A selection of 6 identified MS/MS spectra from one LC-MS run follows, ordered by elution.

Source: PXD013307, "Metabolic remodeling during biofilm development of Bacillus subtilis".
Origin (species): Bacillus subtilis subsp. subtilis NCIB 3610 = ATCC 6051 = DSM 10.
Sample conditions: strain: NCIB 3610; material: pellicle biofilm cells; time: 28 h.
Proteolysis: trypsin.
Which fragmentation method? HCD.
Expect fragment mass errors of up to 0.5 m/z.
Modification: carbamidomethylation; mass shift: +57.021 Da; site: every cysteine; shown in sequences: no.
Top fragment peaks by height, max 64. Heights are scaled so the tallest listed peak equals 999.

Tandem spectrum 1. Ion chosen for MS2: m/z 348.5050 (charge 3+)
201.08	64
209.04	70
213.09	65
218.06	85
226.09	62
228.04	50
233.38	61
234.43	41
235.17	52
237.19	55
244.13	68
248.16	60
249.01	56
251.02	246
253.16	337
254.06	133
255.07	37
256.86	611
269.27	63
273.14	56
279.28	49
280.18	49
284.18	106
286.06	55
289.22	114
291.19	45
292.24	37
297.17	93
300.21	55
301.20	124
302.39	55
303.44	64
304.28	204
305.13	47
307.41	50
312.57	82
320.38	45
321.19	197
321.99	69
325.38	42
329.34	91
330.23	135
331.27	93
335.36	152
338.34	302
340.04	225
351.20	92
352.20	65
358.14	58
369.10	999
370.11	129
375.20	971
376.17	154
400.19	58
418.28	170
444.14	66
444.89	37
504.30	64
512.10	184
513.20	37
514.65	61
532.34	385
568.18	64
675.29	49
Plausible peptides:
  RPDYHAER [0.99]
Monoisotopic mass: 1042.4944 Da | Bond coverage: 4 of 7 | From protein: Putative zinc protease AlbF (albF, P71006) | Protein's organism: Bacillus subtilis | Precursor neutral mass: 1042.493 Da | Order taken from the database: R1-D3, E7-R8
Ion assignments:
201.08	64	unknown
209.04	70	unknown
213.09	65	unknown
218.06	85	unknown
226.09	62	unknown
228.04	50	unknown
233.38	61	unknown
234.43	41	unknown
235.17	52	unknown
237.19	55	unknown
244.13	68	unknown
248.16	60	unknown
249.01	56	unknown
251.02	246	unknown
253.16	337	unknown
254.06	133	unknown
255.07	37	unknown
256.86	611	y4²⁺
269.27	63	unknown
273.14	56	unknown
279.28	49	unknown
280.18	49	unknown
284.18	106	unknown
286.06	55	unknown
289.22	114	unknown
291.19	45	unknown
292.24	37	unknown
297.17	93	unknown
300.21	55	unknown
301.20	124	unknown
302.39	55	unknown
303.44	64	unknown
304.28	204	y2
305.13	47	unknown
307.41	50	unknown
312.57	82	unknown
320.38	45	unknown
321.19	197	unknown
321.99	69	unknown
325.38	42	unknown
329.34	91	unknown
330.23	135	unknown
331.27	93	unknown
335.36	152	b5²⁺
338.34	302	y5²⁺
340.04	225	unknown
351.20	92	b3-H2O
352.20	65	unknown
358.14	58	unknown
369.10	999	b3
370.11	129	b3+i
375.20	971	y3
376.17	154	y3+i
400.19	58	unknown
418.28	170	unknown
444.14	66	unknown
444.89	37	unknown
504.30	64	unknown
512.10	184	y4
513.20	37	y4+i
514.65	61	unknown
532.34	385	b4
568.18	64	unknown
675.29	49	y5

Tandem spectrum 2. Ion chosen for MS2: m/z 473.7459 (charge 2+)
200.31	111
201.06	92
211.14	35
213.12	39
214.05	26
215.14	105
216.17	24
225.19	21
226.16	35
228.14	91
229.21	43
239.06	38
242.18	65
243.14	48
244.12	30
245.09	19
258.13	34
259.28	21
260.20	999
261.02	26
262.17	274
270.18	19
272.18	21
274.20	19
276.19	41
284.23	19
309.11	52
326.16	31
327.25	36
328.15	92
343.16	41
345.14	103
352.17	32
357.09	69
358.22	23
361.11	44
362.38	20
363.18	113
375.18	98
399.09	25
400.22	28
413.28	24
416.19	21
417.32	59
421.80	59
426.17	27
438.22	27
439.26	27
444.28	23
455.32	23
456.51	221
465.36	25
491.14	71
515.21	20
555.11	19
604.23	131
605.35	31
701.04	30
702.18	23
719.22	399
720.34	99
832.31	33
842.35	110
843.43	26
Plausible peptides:
  NLDIQSEK [0.99]
Monoisotopic mass: 945.4767 Da | Bond coverage: 5 of 7 | From protein: 4-hydroxy-3-methylbut-2-enyl diphosphate reductase (ispH, P54473) | Protein's organism: Bacillus subtilis | Precursor neutral mass: 945.477 Da | Order taken from the database: N1-L2, E7-K8
Ion assignments:
200.31	111	a2
201.06	92	unknown
211.14	35	b2-NH3
213.12	39	unknown
214.05	26	unknown
215.14	105	unknown
216.17	24	unknown
225.19	21	unknown
226.16	35	unknown
228.14	91	b2
229.21	43	unknown
239.06	38	unknown
242.18	65	unknown
243.14	48	unknown
244.12	30	unknown
245.09	19	unknown
258.13	34	y2-H2O
259.28	21	unknown
260.20	999	unknown
261.02	26	unknown
262.17	274	unknown
270.18	19	unknown
272.18	21	unknown
274.20	19	unknown
276.19	41	y2
284.23	19	unknown
309.11	52	unknown
326.16	31	b3-NH3
327.25	36	unknown
328.15	92	unknown
343.16	41	b3
345.14	103	y3-H2O
352.17	32	unknown
357.09	69	unknown
358.22	23	unknown
361.11	44	unknown
362.38	20	unknown
363.18	113	y3
375.18	98	unknown
399.09	25	unknown
400.22	28	unknown
413.28	24	unknown
416.19	21	unknown
417.32	59	unknown
421.80	59	unknown
426.17	27	unknown
438.22	27	b4-H2O
439.26	27	b4-NH3
444.28	23	unknown
455.32	23	unknown
456.51	221	unknown
465.36	25	unknown
491.14	71	y4
515.21	20	unknown
555.11	19	unknown
604.23	131	y5
605.35	31	y5+i
701.04	30	unknown
702.18	23	unknown
719.22	399	y6
720.34	99	y6+i
832.31	33	unknown
842.35	110	unknown
843.43	26	unknown

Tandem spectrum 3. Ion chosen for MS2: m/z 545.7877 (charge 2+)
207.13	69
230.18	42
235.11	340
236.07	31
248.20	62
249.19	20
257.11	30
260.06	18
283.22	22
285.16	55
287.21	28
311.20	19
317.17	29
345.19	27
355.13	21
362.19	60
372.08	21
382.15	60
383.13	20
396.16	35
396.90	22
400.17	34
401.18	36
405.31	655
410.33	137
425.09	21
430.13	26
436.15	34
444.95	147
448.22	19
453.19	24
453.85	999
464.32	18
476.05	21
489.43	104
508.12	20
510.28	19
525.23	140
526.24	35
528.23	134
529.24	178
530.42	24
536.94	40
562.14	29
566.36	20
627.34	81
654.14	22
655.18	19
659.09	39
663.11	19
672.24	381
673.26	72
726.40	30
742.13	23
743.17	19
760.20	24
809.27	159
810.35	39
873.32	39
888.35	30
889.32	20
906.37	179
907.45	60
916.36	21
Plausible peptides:
  LAPHFYNTK [0.99]
Monoisotopic mass: 1089.5607 Da | Bond coverage: 7 of 8 | From protein: Uncharacterized aminotransferase YcbU (ycbU, P42253) | Protein's organism: Bacillus subtilis | Precursor neutral mass: 1089.561 Da | Order taken from the database: T8-K9
Ion assignments:
207.13	69	unknown
230.18	42	y2-H2O
235.11	340	unknown
236.07	31	unknown
248.20	62	y2
249.19	20	unknown
257.11	30	unknown
260.06	18	unknown
283.22	22	unknown
285.16	55	unknown
287.21	28	unknown
311.20	19	unknown
317.17	29	unknown
345.19	27	y3-NH3
355.13	21	unknown
362.19	60	y3
372.08	21	unknown
382.15	60	unknown
383.13	20	unknown
396.16	35	unknown
396.90	22	unknown
400.17	34	unknown
401.18	36	b4-H2O
405.31	655	y6²⁺
410.33	137	unknown
425.09	21	unknown
430.13	26	unknown
436.15	34	unknown
444.95	147	y7-H2O²⁺
448.22	19	unknown
453.19	24	unknown
453.85	999	y7²⁺
464.32	18	unknown
476.05	21	unknown
489.43	104	y8²⁺
508.12	20	unknown
510.28	19	unknown
525.23	140	y4
526.24	35	y4+i
528.23	134	unknown
529.24	178	unknown
530.42	24	unknown
536.94	40	unknown
562.14	29	unknown
566.36	20	b5
627.34	81	unknown
654.14	22	unknown
655.18	19	unknown
659.09	39	unknown
663.11	19	unknown
672.24	381	y5
673.26	72	y5+i
726.40	30	unknown
742.13	23	unknown
743.17	19	unknown
760.20	24	unknown
809.27	159	y6
810.35	39	y6+i
873.32	39	unknown
888.35	30	y7-H2O
889.32	20	unknown
906.37	179	y7
907.45	60	y7+i
916.36	21	unknown

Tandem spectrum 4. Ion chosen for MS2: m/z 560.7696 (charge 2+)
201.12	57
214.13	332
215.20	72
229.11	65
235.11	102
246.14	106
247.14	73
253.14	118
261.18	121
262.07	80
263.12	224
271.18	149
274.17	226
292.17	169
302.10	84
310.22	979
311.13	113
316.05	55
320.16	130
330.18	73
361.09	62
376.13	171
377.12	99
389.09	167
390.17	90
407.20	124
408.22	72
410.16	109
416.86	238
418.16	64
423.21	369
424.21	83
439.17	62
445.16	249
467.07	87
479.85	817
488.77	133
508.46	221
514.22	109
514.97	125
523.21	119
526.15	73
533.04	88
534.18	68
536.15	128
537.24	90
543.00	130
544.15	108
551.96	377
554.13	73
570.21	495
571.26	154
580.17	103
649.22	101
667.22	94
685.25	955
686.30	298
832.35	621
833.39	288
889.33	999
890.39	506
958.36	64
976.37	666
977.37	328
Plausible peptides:
  GSSGFDFLYK [0.99]
Monoisotopic mass: 1119.5237 Da | Bond coverage: 7 of 9 | From protein: Putative aliphatic sulfonates-binding protein (ssuA, P40400) | Protein's organism: Bacillus subtilis | Precursor neutral mass: 1119.525 Da | Order taken from the database: G1-S2, Y9-K10
Ion assignments:
201.12	57	unknown
214.13	332	unknown
215.20	72	unknown
229.11	65	unknown
235.11	102	unknown
246.14	106	unknown
247.14	73	unknown
253.14	118	unknown
261.18	121	unknown
262.07	80	unknown
263.12	224	unknown
271.18	149	unknown
274.17	226	unknown
292.17	169	y2-H2O
302.10	84	unknown
310.22	979	y2
311.13	113	unknown
316.05	55	unknown
320.16	130	unknown
330.18	73	unknown
361.09	62	unknown
376.13	171	unknown
377.12	99	unknown
389.09	167	unknown
390.17	90	unknown
407.20	124	unknown
408.22	72	unknown
410.16	109	unknown
416.86	238	y6²⁺
418.16	64	b5-H2O
423.21	369	y3
424.21	83	y3+i
439.17	62	unknown
445.16	249	y7²⁺
467.07	87	unknown
479.85	817	unknown
488.77	133	y8²⁺
508.46	221	unknown
514.22	109	unknown
514.97	125	unknown
523.21	119	unknown
526.15	73	unknown
533.04	88	b6-H2O
534.18	68	unknown
536.15	128	unknown
537.24	90	unknown
543.00	130	unknown
544.15	108	unknown
551.96	377	p-H2O²⁺
554.13	73	unknown
570.21	495	y4
571.26	154	y4+i
580.17	103	unknown
649.22	101	unknown
667.22	94	y5-H2O
685.25	955	y5
686.30	298	y5+i
832.35	621	y6
833.39	288	y6+i
889.33	999	y7
890.39	506	y7+i
958.36	64	y8-H2O
976.37	666	y8
977.37	328	y8+i

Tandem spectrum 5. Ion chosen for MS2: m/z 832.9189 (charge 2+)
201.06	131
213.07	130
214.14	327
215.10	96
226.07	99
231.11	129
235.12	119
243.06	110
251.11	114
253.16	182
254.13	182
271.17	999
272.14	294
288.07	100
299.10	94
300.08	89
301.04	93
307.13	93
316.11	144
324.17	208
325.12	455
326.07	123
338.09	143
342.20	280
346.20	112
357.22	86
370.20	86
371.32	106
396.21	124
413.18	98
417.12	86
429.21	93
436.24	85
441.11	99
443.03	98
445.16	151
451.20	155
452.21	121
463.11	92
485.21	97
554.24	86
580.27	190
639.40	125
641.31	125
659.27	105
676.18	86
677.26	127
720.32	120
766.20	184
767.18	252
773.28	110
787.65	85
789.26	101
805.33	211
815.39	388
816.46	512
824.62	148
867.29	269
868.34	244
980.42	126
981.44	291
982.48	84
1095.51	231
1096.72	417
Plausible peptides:
  VNGVAEDLTWEIYR [0.99]
Monoisotopic mass: 1663.8206 Da | Bond coverage: 11 of 13 | From protein: Phosphomethylpyrimidine synthase (thiC, P45740) | Protein's organism: Bacillus subtilis | Precursor neutral mass: 1663.823 Da | Order taken from the database: V1-N2, Y13-R14
Ion assignments:
201.06	131	unknown
213.07	130	unknown
214.14	327	b2
215.10	96	unknown
226.07	99	unknown
231.11	129	unknown
235.12	119	unknown
243.06	110	a3
251.11	114	unknown
253.16	182	b3-H2O
254.13	182	unknown
271.17	999	b3
272.14	294	unknown
288.07	100	unknown
299.10	94	unknown
300.08	89	unknown
301.04	93	unknown
307.13	93	unknown
316.11	144	unknown
324.17	208	unknown
325.12	455	unknown
326.07	123	unknown
338.09	143	y2
342.20	280	a4
346.20	112	unknown
357.22	86	unknown
370.20	86	b4
371.32	106	unknown
396.21	124	unknown
413.18	98	a5
417.12	86	unknown
429.21	93	unknown
436.24	85	unknown
441.11	99	b5
443.03	98	unknown
445.16	151	unknown
451.20	155	y3
452.21	121	unknown
463.11	92	unknown
485.21	97	unknown
554.24	86	unknown
580.27	190	y4
639.40	125	unknown
641.31	125	unknown
659.27	105	unknown
676.18	86	unknown
677.26	127	unknown
720.32	120	unknown
766.20	184	y5
767.18	252	unknown
773.28	110	unknown
787.65	85	unknown
789.26	101	unknown
805.33	211	unknown
815.39	388	unknown
816.46	512	unknown
824.62	148	unknown
867.29	269	y6
868.34	244	unknown
980.42	126	y7
981.44	291	unknown
982.48	84	unknown
1095.51	231	y8
1096.72	417	unknown

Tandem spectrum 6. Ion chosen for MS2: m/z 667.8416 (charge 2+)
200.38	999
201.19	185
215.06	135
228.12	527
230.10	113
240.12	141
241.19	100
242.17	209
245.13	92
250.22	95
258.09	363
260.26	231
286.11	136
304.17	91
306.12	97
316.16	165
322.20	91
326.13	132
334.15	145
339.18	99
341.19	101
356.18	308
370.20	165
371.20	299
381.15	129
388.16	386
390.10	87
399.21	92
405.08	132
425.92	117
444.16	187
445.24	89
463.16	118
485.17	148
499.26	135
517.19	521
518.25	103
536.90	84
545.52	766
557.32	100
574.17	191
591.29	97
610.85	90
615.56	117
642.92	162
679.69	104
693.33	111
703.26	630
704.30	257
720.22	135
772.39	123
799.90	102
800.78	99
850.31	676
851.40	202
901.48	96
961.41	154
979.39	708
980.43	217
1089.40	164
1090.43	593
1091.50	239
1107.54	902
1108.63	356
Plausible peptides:
  NIQEFWEQLK [0.99]
Monoisotopic mass: 1333.6667 Da | Bond coverage: 8 of 9 | From protein: Polyketide synthase PksM (pksM, P40872) | Protein's organism: Bacillus subtilis | Precursor neutral mass: 1333.669 Da | Order taken from the database: L9-K10
Ion assignments:
200.38	999	unknown
201.19	185	unknown
215.06	135	unknown
228.12	527	b2
230.10	113	unknown
240.12	141	unknown
241.19	100	unknown
242.17	209	y2-H2O
245.13	92	unknown
250.22	95	unknown
258.09	363	unknown
260.26	231	y2
286.11	136	unknown
304.17	91	unknown
306.12	97	unknown
316.16	165	unknown
322.20	91	unknown
326.13	132	unknown
334.15	145	unknown
339.18	99	b3-NH3
341.19	101	unknown
356.18	308	b3
370.20	165	y3-H2O
371.20	299	unknown
381.15	129	unknown
388.16	386	y3
390.10	87	unknown
399.21	92	unknown
405.08	132	unknown
425.92	117	unknown
444.16	187	unknown
445.24	89	unknown
463.16	118	unknown
485.17	148	b4
499.26	135	unknown
517.19	521	y4
518.25	103	y4+i
536.90	84	unknown
545.52	766	unknown
557.32	100	unknown
574.17	191	unknown
591.29	97	unknown
610.85	90	y9²⁺
615.56	117	unknown
642.92	162	unknown
679.69	104	unknown
693.33	111	unknown
703.26	630	y5
704.30	257	y5+i
720.22	135	unknown
772.39	123	unknown
799.90	102	unknown
800.78	99	unknown
850.31	676	y6
851.40	202	y6+i
901.48	96	unknown
961.41	154	y7-H2O
979.39	708	y7
980.43	217	y7+i
1089.40	164	unknown
1090.43	593	y8-NH3
1091.50	239	y8-NH3+i
1107.54	902	y8
1108.63	356	y8+i